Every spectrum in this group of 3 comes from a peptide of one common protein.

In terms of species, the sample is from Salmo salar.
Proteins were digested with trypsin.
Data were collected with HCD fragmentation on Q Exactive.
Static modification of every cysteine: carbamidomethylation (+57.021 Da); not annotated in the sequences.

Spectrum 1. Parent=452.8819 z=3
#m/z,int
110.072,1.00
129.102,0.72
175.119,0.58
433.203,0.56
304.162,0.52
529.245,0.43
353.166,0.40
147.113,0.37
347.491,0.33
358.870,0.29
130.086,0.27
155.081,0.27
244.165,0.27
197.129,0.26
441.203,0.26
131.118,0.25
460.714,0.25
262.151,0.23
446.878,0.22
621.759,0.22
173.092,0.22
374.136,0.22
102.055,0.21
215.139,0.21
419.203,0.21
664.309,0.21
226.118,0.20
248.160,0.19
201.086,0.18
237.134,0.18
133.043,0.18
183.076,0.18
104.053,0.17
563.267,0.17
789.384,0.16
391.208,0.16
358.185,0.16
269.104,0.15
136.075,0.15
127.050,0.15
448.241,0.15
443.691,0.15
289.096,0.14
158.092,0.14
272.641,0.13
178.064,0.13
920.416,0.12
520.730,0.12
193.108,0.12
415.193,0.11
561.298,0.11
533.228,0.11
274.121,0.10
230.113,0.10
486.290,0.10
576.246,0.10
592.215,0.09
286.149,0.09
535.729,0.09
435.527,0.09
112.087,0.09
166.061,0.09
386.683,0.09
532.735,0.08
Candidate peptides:
#1 EAVHMNNKEER (0.99)
Peak assignments: a1 102.055 | imm(M) 104.053 | imm(H) 110.072 | imm(R-NH3) 112.087 | y1-NH3 158.092 | a2 173.092 | y1 175.119 | b2-H2O 183.076 | b2 201.086 | internal VH 237.134 | y4-NH3^2 272.641 | y2-H2O 286.149 | y2 304.162 | y8^3 353.166 | y6-NH3^2 386.683 | y3-H2O 415.193 | b4-H2O 419.203 | y3 433.203 | prec-H2O^3 446.878 | y7^2 460.714 | y8-NH3^2 520.730 | y8^2 529.245 | y4 561.298 | y6 789.384 | y7 920.416

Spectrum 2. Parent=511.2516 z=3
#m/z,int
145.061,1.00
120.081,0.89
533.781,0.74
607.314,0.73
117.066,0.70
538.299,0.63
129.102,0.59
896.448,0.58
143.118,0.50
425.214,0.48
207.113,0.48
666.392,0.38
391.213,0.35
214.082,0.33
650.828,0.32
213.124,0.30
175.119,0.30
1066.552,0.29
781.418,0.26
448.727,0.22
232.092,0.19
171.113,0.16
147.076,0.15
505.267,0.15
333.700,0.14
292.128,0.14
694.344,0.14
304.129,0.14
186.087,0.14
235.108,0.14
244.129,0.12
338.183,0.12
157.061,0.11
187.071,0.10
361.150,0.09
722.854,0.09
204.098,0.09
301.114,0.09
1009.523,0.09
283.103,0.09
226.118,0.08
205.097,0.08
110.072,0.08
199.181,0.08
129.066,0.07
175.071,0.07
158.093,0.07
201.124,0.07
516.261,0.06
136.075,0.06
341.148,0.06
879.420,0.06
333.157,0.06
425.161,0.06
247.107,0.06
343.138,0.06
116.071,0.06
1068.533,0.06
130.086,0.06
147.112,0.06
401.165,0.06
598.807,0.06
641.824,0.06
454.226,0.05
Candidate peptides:
#1 SGSSFGIDDKLSYR (0.95)
Peak assignments: a2 117.066 | imm(F) 120.081 | imm(Y) 136.075 | internal GI-CO 143.118 | b2 145.061 | internal SS-CO 147.076 | internal SS-H2O 157.061 | y1-NH3 158.093 | internal GI 171.113 | internal SS 175.071 | y1 175.119 | internal LS 201.124 | a3 204.098 | internal FG 205.097 | internal SF-CO 207.113 | b3-H2O 214.082 | b3 232.092 | internal SF 235.108 | internal DK 244.129 | internal SFG 292.128 | b4-H2O 301.114 | y5^2 333.700 | y2 338.183 | y6^2 391.213 | internal GIDD 401.165 | y3 425.214 | y7^2 448.727 | y8^2 505.267 | y9^2 533.781 | y4 538.299 | y10-NH3^2 598.807 | y10^2 607.314 | y11-H2O^2 641.824 | y11^2 650.828 | y5 666.392 | y12^2 694.344 | y13^2 722.854 | y6 781.418 | y7-NH3 879.420 | y7 896.448 | y8 1009.523 | y9 1066.552

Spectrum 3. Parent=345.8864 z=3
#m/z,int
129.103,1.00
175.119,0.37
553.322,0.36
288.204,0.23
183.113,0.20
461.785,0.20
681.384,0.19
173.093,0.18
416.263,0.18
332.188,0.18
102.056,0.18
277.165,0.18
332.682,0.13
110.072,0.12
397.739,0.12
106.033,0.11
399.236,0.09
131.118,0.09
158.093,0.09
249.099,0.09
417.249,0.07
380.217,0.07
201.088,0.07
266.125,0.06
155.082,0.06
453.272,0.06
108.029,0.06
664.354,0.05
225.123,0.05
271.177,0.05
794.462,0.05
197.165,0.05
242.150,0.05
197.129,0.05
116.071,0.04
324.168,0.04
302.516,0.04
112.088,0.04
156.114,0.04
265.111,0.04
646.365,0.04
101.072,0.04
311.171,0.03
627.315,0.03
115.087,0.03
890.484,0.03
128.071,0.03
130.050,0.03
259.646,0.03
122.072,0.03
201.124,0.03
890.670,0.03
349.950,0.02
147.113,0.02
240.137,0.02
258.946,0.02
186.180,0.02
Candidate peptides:
#1 LKLQHQLR (0.99)
Peak assignments: imm(Q) 101.072 | imm(H) 110.072 | imm(R-NH3) 112.088 | y1-NH3 158.093 | y1 175.119 | internal LQ 242.150 | internal QH 266.125 | y2-NH3 271.177 | y4^2 277.165 | y2 288.204 | y5-NH3^2 332.682 | y6^2 397.739 | y3-NH3 399.236 | y3 416.263 | y7-NH3^2 453.272 | y7^2 461.785 | y4 553.322 | y5-NH3 664.354 | y5 681.384 | y6 794.462

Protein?
C3/C5 convertase (LOC106563698, A0A1S3L2E5).

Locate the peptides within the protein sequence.
SGSSFGIDDKLSYR (172-185), EAVHMNNKEER (401-411), LKLQHQLR (645-652).

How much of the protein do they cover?
Covered: 33 of 773 residues = 4%.